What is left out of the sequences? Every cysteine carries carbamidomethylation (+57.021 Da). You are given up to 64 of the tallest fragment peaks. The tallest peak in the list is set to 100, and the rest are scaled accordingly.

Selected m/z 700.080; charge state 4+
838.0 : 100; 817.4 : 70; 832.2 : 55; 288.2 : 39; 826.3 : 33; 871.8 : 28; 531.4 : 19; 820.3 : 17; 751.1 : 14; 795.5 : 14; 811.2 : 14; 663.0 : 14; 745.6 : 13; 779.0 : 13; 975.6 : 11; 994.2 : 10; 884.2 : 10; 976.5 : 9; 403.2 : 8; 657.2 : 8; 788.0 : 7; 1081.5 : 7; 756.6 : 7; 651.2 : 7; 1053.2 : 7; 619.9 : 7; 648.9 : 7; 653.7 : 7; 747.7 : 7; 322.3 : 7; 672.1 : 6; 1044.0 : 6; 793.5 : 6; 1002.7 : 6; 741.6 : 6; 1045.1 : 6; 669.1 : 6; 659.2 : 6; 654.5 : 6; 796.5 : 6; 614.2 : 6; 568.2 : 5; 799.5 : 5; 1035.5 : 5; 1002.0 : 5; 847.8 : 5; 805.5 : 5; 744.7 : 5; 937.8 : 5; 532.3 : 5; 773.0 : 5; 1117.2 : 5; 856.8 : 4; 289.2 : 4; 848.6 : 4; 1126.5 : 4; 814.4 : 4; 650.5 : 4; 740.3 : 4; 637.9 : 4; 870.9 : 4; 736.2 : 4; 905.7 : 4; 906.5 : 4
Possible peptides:
1. WYDVHFPTLHNKGDYETYQDIR (confidence 99%)
Elemental formula: C129H177N33O38
Backbone bonds with an ion: 6 of 21
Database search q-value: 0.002
Species: Gallus gallus
Order taken from the database: W1-V4, H5-F6, P7-E16, T17-Y18, I21-R22
Ion assignments: y2+ (288.2), a2+ (322.3), y3+ (403.2), y4+ (531.4), y4+ iso1 (532.3), y18+++ (745.6), y6+ (795.5), y6+ iso1 (796.5), y13++ or a6+ (820.3), y16++ (975.6), b16++ (1002.0)

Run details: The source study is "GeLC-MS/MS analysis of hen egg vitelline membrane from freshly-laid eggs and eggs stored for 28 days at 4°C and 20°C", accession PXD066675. Source organism: Gallus gallus. The sample: strain: Lohmann Tradition laying hens; material: egg vitelline membrane; time: 28 days storage; treatment: storage at 4 °C. The digest was prepared with trypsin. Mass spectrometer: LTQ Orbitrap Velos. Expect fragment mass errors of up to 0.5 m/z.